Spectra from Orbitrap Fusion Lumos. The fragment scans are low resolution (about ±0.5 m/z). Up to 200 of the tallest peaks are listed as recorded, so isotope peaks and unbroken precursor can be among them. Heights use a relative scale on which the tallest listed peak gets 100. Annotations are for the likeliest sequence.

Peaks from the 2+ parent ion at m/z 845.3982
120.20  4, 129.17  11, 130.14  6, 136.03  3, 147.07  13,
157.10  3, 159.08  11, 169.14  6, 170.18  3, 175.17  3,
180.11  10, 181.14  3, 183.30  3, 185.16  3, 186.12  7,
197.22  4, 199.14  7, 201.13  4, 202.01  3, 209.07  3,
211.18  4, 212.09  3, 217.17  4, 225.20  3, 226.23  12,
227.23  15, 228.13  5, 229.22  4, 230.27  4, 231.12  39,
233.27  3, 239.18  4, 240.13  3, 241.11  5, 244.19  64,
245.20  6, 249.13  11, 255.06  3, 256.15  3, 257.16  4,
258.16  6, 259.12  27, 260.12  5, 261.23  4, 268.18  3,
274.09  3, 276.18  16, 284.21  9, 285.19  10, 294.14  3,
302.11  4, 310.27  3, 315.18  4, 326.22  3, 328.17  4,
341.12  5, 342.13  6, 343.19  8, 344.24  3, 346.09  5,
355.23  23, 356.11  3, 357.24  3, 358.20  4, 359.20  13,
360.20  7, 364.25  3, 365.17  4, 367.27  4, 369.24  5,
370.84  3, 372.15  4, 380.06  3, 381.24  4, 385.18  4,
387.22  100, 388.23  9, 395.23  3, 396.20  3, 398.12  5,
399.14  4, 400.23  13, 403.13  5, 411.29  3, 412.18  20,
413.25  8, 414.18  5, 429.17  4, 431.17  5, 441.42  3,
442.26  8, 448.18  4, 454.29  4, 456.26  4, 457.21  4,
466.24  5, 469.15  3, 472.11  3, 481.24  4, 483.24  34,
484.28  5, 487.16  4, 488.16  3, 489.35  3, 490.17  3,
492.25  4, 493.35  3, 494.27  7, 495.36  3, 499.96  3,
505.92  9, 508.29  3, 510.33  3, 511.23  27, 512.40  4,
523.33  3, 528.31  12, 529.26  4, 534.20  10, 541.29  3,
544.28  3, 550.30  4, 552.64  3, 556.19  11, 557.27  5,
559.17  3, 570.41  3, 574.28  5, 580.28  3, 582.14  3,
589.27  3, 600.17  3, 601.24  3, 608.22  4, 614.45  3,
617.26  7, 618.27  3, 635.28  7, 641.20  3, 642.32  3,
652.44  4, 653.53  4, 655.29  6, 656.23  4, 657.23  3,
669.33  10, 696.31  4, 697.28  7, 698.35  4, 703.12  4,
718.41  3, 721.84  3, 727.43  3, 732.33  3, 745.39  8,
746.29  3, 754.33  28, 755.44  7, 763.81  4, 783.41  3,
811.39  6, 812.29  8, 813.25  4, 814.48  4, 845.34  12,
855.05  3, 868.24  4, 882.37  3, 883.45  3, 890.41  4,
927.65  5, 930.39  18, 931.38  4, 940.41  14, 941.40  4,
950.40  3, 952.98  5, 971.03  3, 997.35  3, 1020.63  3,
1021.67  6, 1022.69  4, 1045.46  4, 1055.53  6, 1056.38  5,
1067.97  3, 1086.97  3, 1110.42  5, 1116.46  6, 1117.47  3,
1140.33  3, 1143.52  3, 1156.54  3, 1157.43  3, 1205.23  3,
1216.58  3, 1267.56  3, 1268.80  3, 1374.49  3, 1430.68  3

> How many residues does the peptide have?
It contains 14 residues.

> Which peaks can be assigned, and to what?
147.07 -> y1, 244.19 -> y2, 343.19 -> y3, 400.23 -> y4, 528.31 -> y5, 754.33 -> y7, 940.41 -> y8, 1055.53 -> y9, 1156.54 -> y10, 259.12 -> b2, 387.22 -> b3, 534.20 -> b4, 635.28 -> b5, 129.17 -> y1-H2O, 326.22 -> y3-NH3, 511.23 -> y5-NH3, 241.11 -> b2-H2O, 617.26 -> b5-H2O, 732.33 -> b6-H2O, 231.12 -> a2, 359.20 -> a3, 159.08 -> Imm-W, 388.23 -> b3+i, 512.40 -> y5-NH3+i, 529.26 -> y5+i, 755.44 -> y7+i, 941.40 -> y8+i, 1056.38 -> y9+i, 1157.43 -> y10+i

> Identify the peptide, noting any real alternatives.
[Ammonia-loss]-QFQFTDWPEQGVPK - confident, 99%

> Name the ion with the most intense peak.
m/z 387.22 represents b3, namely the first 3 residues (QFQ), charge 1+.

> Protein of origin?
Receptor-type tyrosine-protein phosphatase delta (Ptprd, Q64487), residues 1802 to 1815; it is shared, with other genes numbering 1.

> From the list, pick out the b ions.
b2, b3, b4 and b5.